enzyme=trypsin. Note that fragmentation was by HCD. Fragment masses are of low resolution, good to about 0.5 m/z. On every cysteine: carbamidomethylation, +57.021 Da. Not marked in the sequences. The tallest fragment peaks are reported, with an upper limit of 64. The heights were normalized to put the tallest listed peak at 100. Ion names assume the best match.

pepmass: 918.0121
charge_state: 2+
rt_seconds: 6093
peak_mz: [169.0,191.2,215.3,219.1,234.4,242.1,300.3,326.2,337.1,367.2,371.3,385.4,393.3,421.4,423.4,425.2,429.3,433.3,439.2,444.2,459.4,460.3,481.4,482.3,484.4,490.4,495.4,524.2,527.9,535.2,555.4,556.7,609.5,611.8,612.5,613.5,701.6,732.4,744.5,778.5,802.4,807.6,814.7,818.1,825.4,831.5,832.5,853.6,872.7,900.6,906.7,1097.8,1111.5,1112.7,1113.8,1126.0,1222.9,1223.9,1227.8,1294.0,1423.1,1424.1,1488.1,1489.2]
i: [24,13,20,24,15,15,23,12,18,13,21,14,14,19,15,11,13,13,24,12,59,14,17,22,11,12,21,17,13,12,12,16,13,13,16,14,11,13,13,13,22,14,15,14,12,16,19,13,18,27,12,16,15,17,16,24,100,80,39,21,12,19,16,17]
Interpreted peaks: {"234.4": "y2", "459.4": "y5", "701.6": "y7", "802.4": "y8", "1126.0": "y11", "1222.9": "y12", "1294.0": "y13", "1423.1": "y14", "853.6": "y17^2", "300.3": "b3", "807.6": "b8", "555.4": "y6-NH3", "524.2": "b5-H2O", "215.3": "a2", "385.4": "a4", "460.3": "y5 13C", "1223.9": "y12 13C"}
Suggested sequence: ELGLEAPPLLTELPAGSK
ID confidence: very strong
Mods: none; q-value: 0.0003; From protein: Probable manganese-dependent inorganic pyrophosphatase (ppaC, Q9RRB7); Protein positions: 50-67; Neutral mass: 1834.010 Da; Residues the ladder does not order: L2-G3, E12-L13, P14-G16, S17-K18